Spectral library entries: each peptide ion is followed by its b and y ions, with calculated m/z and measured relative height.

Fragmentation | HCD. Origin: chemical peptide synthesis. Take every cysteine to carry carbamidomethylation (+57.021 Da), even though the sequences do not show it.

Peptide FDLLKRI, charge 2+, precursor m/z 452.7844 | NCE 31
```text
[132.102,0.14] y1
[263.103,0.54] b2
[265.195,0.05] y4++
[288.203,0.11] y2
[321.737,0.32] y5++
[376.187,0.17] b3
[379.250,0.44] y6++
[387.237,0.06] b6++
[416.298,0.73] y3
[529.382,1.00] y4
[642.466,0.82] y5
[757.493,0.71] y6
```

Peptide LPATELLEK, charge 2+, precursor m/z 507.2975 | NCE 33
```text
[147.113,0.29] y1
[211.144,0.10] b2
[276.155,0.09] y2
[282.181,0.03] b3
[389.239,0.09] y3
[450.755,1.00] y8++
[502.324,0.12] y4
[512.271,0.15] b5
[625.356,0.09] b6
[631.366,0.11] y5
[732.414,0.45] y6
[803.451,0.65] y7
[900.504,0.35] y8
```

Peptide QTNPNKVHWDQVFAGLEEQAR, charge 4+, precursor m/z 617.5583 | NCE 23
```text
[175.119,0.12] y1
[230.114,0.03] b2
[246.156,0.09] y2
[316.654,0.06] y5++
[342.177,0.03] b6++
[373.196,0.09] y6++
[374.215,0.15] y3
[401.706,0.09] y7++
[437.225,0.12] y8++
[483.241,0.06] b12+++
[503.257,0.56] y4
[510.759,0.06] y9++
[532.264,0.09] b13+++
[555.943,0.09] b14+++
[574.950,0.15] b15+++
[632.300,1.00] y5
[674.823,0.32] b11++
[683.347,0.09] b6
[724.357,0.97] b12++
[745.384,0.12] y6
[797.892,0.38] b13++
[802.405,0.50] y7
[833.410,0.26] b14++
[861.921,0.97] b15++
[873.442,0.29] y8
[918.463,0.18] b16++
[919.474,0.06] b8
[982.984,0.06] b17++
[1020.511,0.06] y9
```

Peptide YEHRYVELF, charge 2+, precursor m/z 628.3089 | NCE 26
```text
[166.086,0.20] y1
[279.170,0.20] y2
[293.113,0.06] b2
[375.172,0.02] b5++
[408.213,0.04] y3
[424.706,0.10] b6++
[430.172,0.04] b3
[482.256,0.27] y7++
[489.227,0.92] b7++
[545.769,1.00] b8++
[546.777,0.04] y8++
[586.273,0.04] b4
[749.337,0.04] b5
[826.446,0.06] y6
[848.405,0.18] b6
[963.505,0.16] y7
[977.448,0.51] b7
[1090.532,0.16] b8
```

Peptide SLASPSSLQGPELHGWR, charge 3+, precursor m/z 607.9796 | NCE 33
```text
[175.119,0.10] y1
[201.123,0.88] b2
[272.160,0.31] b3
[278.143,0.04] y4++
[334.685,0.02] y5++
[359.193,0.07] b4
[361.198,0.03] y2
[418.220,0.33] y3
[447.733,0.05] y7++
[476.243,0.15] y8++
[540.273,0.05] y9++
[543.277,0.03] b6
[555.279,0.28] y4
[596.815,0.07] y10++
[640.331,0.11] y11++
[668.363,0.14] y5
[683.847,0.15] y12++
[732.373,0.46] y13++
[775.889,0.08] y14++
[797.405,0.03] y6
[811.408,0.08] y15++
[894.458,0.37] y7
[951.480,1.00] y8
[1079.538,0.43] y9
[1192.622,0.12] y10
[1279.654,0.10] y11
[1366.686,0.10] y12
```